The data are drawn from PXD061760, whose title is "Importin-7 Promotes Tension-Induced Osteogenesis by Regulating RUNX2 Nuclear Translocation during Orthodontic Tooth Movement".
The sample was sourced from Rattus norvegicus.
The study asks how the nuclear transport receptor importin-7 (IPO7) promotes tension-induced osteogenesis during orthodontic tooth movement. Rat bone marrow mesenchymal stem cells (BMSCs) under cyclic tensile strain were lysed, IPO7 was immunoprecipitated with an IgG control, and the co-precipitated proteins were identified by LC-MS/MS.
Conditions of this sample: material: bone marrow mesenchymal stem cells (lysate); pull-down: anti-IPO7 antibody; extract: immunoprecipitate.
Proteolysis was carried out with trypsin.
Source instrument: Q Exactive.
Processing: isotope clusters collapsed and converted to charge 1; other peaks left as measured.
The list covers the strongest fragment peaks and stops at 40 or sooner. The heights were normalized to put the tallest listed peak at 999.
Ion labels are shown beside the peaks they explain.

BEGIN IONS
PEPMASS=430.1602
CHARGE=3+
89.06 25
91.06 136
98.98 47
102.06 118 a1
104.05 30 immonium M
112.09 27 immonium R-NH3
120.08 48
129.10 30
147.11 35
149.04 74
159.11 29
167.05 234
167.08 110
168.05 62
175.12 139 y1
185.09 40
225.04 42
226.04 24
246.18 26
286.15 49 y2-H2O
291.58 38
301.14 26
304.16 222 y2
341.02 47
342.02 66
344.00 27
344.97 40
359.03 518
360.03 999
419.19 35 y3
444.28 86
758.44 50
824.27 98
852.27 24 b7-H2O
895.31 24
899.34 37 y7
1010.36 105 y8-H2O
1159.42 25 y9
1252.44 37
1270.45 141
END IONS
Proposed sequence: EMEAELEDER, carrying a calcium ion in place of two protons (+37.947 Da) at an undetermined site [90%]